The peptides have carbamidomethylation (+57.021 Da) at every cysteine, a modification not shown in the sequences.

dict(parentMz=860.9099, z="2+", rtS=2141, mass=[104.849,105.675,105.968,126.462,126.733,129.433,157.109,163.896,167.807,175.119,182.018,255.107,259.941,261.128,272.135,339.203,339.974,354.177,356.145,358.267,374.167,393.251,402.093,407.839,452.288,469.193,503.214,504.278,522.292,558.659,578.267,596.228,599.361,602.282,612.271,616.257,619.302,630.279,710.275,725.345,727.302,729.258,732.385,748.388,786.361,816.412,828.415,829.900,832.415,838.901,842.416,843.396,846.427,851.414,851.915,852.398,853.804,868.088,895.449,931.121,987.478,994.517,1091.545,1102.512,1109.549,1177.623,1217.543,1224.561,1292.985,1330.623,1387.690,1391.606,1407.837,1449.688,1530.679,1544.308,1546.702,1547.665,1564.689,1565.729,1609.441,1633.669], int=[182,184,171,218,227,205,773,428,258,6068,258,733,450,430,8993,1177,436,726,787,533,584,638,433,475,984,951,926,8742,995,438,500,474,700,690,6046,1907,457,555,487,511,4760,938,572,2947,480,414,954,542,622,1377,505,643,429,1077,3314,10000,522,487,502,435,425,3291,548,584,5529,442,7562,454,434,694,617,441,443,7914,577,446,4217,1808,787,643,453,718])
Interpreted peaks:
y1	175.12
y4	504.28
y5	619.30
y6	732.39
y7	895.45
y8	994.52
y9	1109.55
y10	1224.56
y12	1449.69
y12++	725.35
y13	1564.69
b2	272.14
b5	612.27
b6	727.30
b9	1102.51
b10	1217.54
b11	1330.62
b13	1546.70
y1-H2O	157.11
y3-NH3	374.17
y5-NH3	602.28
y9-H2O	1091.55
y13-NH3	1547.67
b2-NH3	255.11
b6-NH3	710.28
precursor-H2O++	851.92
precursor-NH3++	852.40
Putative IDs:
#1 RDPQDDVYLDITDR [very strong, 99%]
Modifications: none | Formula: C72H113N21O28 | Intensity explained: 71% | Cleavages seen: 11 of 13 | Measured neutral mass: 1719.805 Da | Residues whose order the peaks leave open: P3-Q4, T12-D13

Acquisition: Experimental condition: run type: standard. Fragmented using HCD. These are synthetic peptides, not a digest.